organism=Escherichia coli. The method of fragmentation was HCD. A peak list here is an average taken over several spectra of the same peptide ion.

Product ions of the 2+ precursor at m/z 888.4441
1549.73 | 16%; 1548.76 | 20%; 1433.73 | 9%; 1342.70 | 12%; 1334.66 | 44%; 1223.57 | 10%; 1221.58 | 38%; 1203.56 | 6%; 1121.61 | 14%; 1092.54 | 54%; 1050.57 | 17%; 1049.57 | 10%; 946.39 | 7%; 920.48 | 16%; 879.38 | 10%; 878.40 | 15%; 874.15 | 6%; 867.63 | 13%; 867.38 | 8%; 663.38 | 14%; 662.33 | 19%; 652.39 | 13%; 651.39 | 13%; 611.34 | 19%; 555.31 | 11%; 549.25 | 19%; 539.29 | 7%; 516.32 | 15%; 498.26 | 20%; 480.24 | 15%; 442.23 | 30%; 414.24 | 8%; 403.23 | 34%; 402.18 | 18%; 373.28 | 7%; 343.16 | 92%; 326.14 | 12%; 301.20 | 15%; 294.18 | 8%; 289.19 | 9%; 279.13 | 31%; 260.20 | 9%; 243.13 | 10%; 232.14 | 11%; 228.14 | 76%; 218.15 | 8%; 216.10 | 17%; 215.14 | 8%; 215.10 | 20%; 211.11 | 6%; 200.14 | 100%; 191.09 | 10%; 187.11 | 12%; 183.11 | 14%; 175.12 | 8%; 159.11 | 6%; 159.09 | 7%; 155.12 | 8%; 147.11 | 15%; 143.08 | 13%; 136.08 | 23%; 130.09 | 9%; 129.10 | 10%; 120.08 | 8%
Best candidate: NIDVLEGN[Deamidated]EQFINAAK, high, 99%
Share of listed intensity explained: 61%; Backbone bonds with an ion: 12 of 15
Fragment assignments: 200.14 = a2, 343.16 = b3, 228.14 = b2, 1092.54 = y10, 1334.66 = y12, 1221.58 = y11, 403.23 = y4, 442.23 = b4, 215.10 = int(DV), 1548.76 = y14, 920.48 = y8, 516.32 = y5, 147.11 = y1, 663.38 = y6, 143.08 = int(AA), 326.14 = b3-NH3, 187.11 = int(DV-CO), 555.31 = b5, 243.13 = int(LE), 129.10 = y1-H2O, 130.09 = y1-NH3, 1433.73 = y13, 289.19 = y3, 120.08 = immonium F, 414.24 = a4, 215.14 = int(LE-CO), 218.15 = y2, 1203.56 = y11-H2O, 211.11 = b2-NH3